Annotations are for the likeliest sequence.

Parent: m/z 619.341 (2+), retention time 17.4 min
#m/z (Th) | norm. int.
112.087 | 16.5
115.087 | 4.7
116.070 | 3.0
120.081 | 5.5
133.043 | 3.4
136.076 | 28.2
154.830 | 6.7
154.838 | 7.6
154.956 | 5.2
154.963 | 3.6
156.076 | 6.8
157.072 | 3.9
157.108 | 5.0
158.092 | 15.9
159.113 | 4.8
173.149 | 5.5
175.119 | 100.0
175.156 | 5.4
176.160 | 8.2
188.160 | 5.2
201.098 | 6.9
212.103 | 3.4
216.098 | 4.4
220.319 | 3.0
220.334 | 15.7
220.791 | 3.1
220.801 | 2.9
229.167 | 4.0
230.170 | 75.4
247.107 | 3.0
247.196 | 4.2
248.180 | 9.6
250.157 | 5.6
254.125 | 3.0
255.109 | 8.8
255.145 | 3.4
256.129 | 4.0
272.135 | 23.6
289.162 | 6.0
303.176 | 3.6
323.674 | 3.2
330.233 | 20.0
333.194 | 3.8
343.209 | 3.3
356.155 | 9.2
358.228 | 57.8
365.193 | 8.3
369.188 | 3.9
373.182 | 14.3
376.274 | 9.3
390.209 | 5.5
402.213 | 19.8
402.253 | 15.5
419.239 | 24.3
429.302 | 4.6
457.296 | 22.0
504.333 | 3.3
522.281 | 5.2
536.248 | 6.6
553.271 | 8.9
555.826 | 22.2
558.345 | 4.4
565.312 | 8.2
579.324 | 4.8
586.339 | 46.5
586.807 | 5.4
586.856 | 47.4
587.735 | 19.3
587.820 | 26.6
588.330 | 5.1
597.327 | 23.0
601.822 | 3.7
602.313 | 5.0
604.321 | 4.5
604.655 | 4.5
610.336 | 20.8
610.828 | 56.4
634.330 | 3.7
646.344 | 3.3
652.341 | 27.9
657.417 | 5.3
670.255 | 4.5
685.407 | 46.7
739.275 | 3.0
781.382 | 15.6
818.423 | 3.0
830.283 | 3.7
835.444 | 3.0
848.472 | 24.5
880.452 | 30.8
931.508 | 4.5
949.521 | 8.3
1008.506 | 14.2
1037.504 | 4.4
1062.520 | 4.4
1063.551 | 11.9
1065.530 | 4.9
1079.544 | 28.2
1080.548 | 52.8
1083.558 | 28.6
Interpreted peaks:
- y1, 175.119
- cleaved tag, 230.170
- b1, 358.228
- parent-NH3++, 610.828
- b4, 685.407
- b3, 586.339
- y7, 880.452
- imm Y, 136.076
- y5, 652.341
- b5, 848.472
- y2-NH3, 272.135
- b2, 457.296
- parent-H2O++, 610.336
- a1, 330.233
- imm R-NH3, 112.087
- y1-NH3, 158.092
- y6, 781.382
- y3-NH3, 373.182
- b7, 1063.551
- y4, 553.271
- b6, 949.521
- y4-NH3, 536.248
- y2, 289.162
- y3, 390.209
- a4, 657.417
- y1-H2O, 157.108
- a2, 429.302
- b6-H2O, 931.508
- a3, 558.345
- internal TN, 216.098
- y5-H2O, 634.330
Interpretation: (tmt)-QVEVYTNR
Confidence: high, 99%
Mods: a TMT 6/10/11-plex tag on the N-terminus; Chemical formula: C51[13C]4H89N14[15N]O17; Bonds covered: 7 of 7; Precursor neutral mass: 1236.667 Da; Residues whose order the peaks leave open: none

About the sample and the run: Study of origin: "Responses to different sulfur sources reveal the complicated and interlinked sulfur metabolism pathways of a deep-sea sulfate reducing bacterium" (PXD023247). The sample was sourced from Oceanidesulfovibrio marinus. Recorded for this sample: run type: fraction series; strain: CS1; material: cells. Protein cleavage by trypsin. Acquired on Q Exactive Plus with HCD.